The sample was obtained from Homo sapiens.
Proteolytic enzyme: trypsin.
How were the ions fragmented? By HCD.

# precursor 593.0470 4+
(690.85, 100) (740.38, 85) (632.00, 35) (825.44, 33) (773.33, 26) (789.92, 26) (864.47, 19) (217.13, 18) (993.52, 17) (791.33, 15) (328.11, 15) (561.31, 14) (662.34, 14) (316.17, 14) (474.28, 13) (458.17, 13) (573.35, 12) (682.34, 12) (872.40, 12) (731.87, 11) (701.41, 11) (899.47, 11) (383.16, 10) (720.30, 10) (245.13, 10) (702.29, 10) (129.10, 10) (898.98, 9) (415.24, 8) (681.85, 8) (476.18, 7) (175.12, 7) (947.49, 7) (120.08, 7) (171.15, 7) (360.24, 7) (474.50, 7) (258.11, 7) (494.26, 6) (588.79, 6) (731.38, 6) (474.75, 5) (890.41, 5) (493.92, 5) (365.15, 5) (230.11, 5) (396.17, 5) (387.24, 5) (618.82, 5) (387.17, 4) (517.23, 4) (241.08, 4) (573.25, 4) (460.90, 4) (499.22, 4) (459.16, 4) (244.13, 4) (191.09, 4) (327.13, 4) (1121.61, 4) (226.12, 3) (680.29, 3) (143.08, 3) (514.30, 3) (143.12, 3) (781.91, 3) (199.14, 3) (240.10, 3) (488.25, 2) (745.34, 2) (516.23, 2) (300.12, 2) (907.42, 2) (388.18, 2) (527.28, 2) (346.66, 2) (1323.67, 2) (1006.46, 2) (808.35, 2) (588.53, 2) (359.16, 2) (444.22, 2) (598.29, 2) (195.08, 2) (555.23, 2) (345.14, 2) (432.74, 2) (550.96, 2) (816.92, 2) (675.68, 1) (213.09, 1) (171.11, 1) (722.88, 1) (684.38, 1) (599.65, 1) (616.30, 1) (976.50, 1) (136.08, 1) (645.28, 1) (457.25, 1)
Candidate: QESMPFAVVGSDKEYQVNGKR
Estimated probability: 99%
Not ruled out: none
Mods: none; Molecular formula: C102H161N29O34S; Intensity explained: 84%; Cleavages seen: 18 of 20; Organism: Homo sapiens; Order not fixed by the main ion series: Q1-E2, G19-K20
Peak identities: 690.85 y_12++, 740.38 y_13++, 632.00 y_17+++, 825.44 y_15++, 773.33 b_7-H2O+, 789.92 y_14++, 864.47 y_7+, 217.13 PF-CO internal, 993.52 y_8+, 791.33 b_7+, 328.11 b_3-NH3+, 561.31 y_9++, 662.34 y_11++, 316.17 PFA internal, 474.28 y_4+, 458.17 b_4-H2O+, 573.35 y_5+, 682.34 y_12-NH3++, 872.40 b_8-H2O+, 731.87 y_13-NH3++, 701.41 y_6+, 720.30 b_6+, 245.13 PF internal, 702.29 b_6-H2O+, 415.24 PFAV internal, 681.85 y_12-H2O++, 476.18 b_4+, 175.12 y_1+, 947.49 y_17++, 120.08 imm F, 171.15 VV-CO internal, 360.24 y_3+, 258.11 b_2+, 494.26 y_13+++ iso1, 588.79 prec-NH3++++, 731.38 y_13-H2O++, 890.41 b_8+, 493.92 y_13+++, 230.11 a_2+, 618.82 y_10++, 241.08 b_2-NH3+, 460.90 y_12+++, 244.13 DK internal, 327.13 b_3-H2O+, 1121.61 y_9+, 514.30 PFAVV internal, 143.12 AV-CO internal, 199.14 VV internal, 240.10 b_2-H2O+, 488.25 y_8-H2O++, 1323.67 y_11+, 359.16 VGSD internal, 555.23 b_5-H2O+, 345.14 b_3+, 432.74 y_7++, 816.92 y_15-NH3++, 675.68 y_18+++, 171.11 AV internal, 684.38 y_6-NH3+, 599.65 y_16+++, 136.08 imm Y, 457.25 y_4-NH3+